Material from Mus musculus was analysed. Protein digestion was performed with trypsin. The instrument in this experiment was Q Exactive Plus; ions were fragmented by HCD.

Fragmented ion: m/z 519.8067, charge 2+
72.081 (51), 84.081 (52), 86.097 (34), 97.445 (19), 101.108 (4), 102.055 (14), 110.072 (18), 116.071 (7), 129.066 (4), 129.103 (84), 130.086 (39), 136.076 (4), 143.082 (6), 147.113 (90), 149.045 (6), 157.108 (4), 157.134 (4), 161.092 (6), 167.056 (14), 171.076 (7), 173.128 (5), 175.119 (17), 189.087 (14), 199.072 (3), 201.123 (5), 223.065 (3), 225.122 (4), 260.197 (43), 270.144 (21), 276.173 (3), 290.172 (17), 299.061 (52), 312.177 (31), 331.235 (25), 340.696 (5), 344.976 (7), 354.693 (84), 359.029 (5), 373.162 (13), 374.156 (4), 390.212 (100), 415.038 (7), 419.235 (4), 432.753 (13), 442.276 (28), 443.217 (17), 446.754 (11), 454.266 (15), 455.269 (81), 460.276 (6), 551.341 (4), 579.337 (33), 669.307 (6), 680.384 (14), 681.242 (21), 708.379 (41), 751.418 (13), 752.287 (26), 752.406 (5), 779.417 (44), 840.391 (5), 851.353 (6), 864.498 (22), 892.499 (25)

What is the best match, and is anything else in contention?
RITAHEALK
Estimated probability: 99%

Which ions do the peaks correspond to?
84.081 (imm K-NH3), 86.097 (imm L/I), 101.108 (imm K), 102.055 (imm E), 110.072 (imm H), 129.103 (y1-H2O), 130.086 (y1-NH3), 147.113 (y1), 260.197 (y2), 290.172 (b5++), 331.235 (y3), 354.693 (b6++), 390.212 (b7++), 432.753 (y8-H2O++), 442.276 (b4), 446.754 (b8++), 460.276 (y4), 551.341 (a5), 579.337 (b5), 680.384 (a6), 708.379 (b6), 751.418 (a7), 779.417 (b7), 864.498 (y8-H2O), 892.499 (b8)

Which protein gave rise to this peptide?
Calcium/calmodulin-dependent protein kinase type II subunit beta (Camk2b, P28652), residues 260 to 268.

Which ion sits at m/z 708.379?
The signal at m/z 708.379 corresponds to b6, namely the first 6 residues (RITAHE), charge 1+.

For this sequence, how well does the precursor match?
A theoretical m/z of 519.8064 puts the error at +0.6 ppm.